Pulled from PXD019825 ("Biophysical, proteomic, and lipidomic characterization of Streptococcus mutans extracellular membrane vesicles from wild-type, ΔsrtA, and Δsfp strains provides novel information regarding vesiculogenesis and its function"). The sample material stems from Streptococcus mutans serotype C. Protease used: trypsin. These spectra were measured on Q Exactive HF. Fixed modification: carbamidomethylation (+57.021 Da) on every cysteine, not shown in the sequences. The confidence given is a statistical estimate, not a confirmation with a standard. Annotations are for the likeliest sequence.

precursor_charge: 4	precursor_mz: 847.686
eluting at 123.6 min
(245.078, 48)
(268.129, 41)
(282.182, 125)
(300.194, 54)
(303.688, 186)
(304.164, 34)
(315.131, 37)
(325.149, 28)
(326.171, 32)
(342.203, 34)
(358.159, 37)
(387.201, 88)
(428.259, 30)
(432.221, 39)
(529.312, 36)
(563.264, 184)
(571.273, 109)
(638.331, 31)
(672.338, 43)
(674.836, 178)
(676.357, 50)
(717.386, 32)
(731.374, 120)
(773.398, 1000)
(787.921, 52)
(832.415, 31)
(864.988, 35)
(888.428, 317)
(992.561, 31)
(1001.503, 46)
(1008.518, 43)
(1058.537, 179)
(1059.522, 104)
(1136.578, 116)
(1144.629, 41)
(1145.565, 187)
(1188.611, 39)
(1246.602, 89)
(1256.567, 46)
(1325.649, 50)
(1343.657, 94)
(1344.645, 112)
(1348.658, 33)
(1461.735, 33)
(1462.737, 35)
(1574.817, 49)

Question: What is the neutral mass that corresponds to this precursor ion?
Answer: It comes to 3386.715 Da, via (m/z − 1.00728) × 4.

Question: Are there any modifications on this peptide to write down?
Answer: Modifications to report: none.

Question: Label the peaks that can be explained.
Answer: 304.164 (y2 +ER); 432.221 (y3 +Q); 563.264 (y4 +M); 676.357 (y5 +L); 773.398 (y6 +P); 387.201 (y6(2+)); 888.428 (y7 +D); 1001.503 (y8 +L); 1058.537 (y9 +G); 1145.565 (y10 +S); 1246.602 (y11 +T); 1343.657 (y12 +P); 672.338 (y12(2+)); 300.194 (b3 +VSI); 1008.518 (b9); 1136.578 (b10 +Q); 1348.658 (b12 +PD); 674.836 (b12(2+)); 1461.735 (b13 +L); 731.374 (b13(2+)); 1574.817 (b14 +I); 787.921 (b14(2+)); 1325.649 (y12-H2O); 282.182 (b3-H2O); 245.078 (int DE); 326.171 (int PDL); 342.203 (int DLI); 358.159 (int LDE); 571.273 (int PTSGLD); 1462.737 (b13 iso1)

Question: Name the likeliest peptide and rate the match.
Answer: VSIVCALQHQPDLIILDEPTSGLDPLMQER (confidence 0.99)

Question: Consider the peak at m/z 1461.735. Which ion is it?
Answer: The signal at m/z 1461.735 is annotated b13: the first 13 residues (VSIVCALQHQPDL), charge 1+.